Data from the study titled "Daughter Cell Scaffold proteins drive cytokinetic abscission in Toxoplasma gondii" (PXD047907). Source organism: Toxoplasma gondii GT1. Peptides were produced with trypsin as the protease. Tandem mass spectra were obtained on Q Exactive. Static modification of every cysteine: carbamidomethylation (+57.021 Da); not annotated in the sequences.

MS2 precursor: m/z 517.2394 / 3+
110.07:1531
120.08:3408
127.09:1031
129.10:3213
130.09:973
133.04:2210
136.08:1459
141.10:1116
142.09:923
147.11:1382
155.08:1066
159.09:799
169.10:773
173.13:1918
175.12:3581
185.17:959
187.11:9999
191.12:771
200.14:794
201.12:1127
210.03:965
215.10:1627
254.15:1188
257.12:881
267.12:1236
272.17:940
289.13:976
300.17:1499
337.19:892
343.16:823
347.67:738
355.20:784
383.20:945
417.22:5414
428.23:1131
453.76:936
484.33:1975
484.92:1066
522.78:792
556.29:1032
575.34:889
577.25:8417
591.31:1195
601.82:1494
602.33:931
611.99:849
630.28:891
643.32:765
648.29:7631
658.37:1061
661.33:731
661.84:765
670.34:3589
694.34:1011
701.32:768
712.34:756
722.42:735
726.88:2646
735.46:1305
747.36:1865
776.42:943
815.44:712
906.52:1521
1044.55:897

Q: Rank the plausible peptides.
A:
  LWQQSCVACGANR (prob. 99%)

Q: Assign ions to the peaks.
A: 133.04 is immonium C(cam) | 159.09 is immonium W | 175.12 is y1 | 272.17 is a2 | 289.13 is y5 2+ | 300.17 is b2 | 417.22 is y4 | 428.23 is b3 | 556.29 is b4 | 577.25 is y5 | 643.32 is b5 | 648.29 is y6 | 747.36 is y7